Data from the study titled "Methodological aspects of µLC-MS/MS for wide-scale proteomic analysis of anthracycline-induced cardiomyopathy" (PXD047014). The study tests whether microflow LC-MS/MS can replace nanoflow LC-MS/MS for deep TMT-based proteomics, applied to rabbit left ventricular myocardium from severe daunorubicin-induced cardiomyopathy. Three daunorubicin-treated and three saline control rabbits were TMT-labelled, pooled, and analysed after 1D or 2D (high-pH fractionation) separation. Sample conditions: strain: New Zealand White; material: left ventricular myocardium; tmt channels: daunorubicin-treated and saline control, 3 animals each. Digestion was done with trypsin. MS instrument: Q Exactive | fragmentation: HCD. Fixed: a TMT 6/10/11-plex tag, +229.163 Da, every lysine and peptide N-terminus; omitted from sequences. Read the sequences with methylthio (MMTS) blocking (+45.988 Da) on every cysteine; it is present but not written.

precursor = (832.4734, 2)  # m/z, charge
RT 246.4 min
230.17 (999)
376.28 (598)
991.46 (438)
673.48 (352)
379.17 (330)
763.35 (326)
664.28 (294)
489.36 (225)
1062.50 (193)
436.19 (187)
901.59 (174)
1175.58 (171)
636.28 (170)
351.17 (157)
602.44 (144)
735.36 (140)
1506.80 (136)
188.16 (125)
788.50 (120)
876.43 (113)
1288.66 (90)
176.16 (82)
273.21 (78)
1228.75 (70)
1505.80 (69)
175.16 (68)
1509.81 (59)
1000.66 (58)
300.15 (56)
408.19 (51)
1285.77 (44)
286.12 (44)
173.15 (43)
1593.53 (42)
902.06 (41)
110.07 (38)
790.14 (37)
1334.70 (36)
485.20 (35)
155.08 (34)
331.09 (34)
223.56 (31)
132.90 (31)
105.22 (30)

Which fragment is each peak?
376.28 -> y1; 489.36 -> y2; 602.44 -> y3; 673.48 -> y4; 788.50 -> y5; 901.59 -> y6; 1000.66 -> y7; 1228.75 -> y9; 1285.77 -> y10; 379.17 -> b1; 436.19 -> b2; 664.28 -> b4; 763.35 -> b5; 876.43 -> b6; 991.46 -> b7; 1062.50 -> b8; 1175.58 -> b9; 1288.66 -> b10; 351.17 -> a1; 408.19 -> a2; 636.28 -> a4; 735.36 -> a5; 155.08 -> internal GP; 286.12 -> internal GPM; 300.15 -> internal LDA; 230.17 -> tag ion

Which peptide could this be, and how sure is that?
1. CGPMVLDALIK: 99%

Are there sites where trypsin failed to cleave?
Count: 0.

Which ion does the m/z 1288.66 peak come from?
m/z 1288.66 is b10: the first 10 residues (CGPMVLDALI), charge 1+.

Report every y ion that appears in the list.
y1, y2, y3, y4, y5, y6, y7, y9 and y10.